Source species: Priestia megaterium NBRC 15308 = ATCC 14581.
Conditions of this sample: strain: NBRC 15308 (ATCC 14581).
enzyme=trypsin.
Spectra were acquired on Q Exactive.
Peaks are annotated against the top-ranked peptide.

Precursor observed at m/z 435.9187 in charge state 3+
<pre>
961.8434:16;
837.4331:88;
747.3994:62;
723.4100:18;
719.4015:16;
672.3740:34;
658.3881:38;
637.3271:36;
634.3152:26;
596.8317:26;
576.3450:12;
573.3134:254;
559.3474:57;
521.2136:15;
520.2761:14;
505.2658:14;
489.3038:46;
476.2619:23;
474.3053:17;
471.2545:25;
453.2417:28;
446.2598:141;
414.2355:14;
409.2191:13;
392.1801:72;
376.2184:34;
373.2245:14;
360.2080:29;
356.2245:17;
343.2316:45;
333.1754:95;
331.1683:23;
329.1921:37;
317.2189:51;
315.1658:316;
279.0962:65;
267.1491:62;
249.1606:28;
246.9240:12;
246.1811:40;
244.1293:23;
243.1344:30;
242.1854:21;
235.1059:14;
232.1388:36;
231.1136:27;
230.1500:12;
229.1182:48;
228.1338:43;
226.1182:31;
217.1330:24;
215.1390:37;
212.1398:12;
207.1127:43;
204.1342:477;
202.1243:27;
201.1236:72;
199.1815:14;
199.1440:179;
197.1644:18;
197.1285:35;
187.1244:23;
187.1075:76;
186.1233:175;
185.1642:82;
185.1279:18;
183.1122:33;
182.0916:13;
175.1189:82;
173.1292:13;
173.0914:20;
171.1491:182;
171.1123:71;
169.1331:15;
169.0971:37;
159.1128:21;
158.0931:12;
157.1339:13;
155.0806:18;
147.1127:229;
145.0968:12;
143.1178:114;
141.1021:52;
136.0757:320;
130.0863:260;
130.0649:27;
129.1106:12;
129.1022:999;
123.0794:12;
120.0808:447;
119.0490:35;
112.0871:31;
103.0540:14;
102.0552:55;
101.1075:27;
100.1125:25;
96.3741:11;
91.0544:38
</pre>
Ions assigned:
y1 +K: 147.1127
y2 +G: 204.1342
y3 +E: 333.1754
y4 +I: 446.2598
y5 +I: 559.3474
y7 +DY: 837.4331
y9^3+ +LK: 360.2080
y11^2+ +GG: 596.8317
b2 +IG: 171.1123
b3 +G: 228.1338
b7: 747.3994
y1-H2O: 129.1022
y1-NH3: 130.0863
y2-H2O: 186.1233
y2-NH3: 187.1075
y3-H2O: 315.1658
a2: 143.1178
int. DYI: 392.1801
int. GLKD: 414.2355
int. DYII: 505.2658
int. LKDY: 520.2761
Imm-K: 101.1075
Imm-E: 102.0552
Imm-Y: 136.0757
y2-H2O isotope: 187.1244
Interpretation: IGGLKDYIIEGK
Conf.: confident
Modifications: none | Calculated monoisotopic mass: 1304.7340 Da | Precursor error: +0.2 ppm | Intensity explained: 56% | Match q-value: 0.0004 | Protein match: Glycosyl transferases group 1 family protein (BG04_2217, A0A0B6ASB5) | Protein positions: 294-305 | Observed mass: 1304.734 Da | Residues the ladder does not order: L4-K5, D6-Y7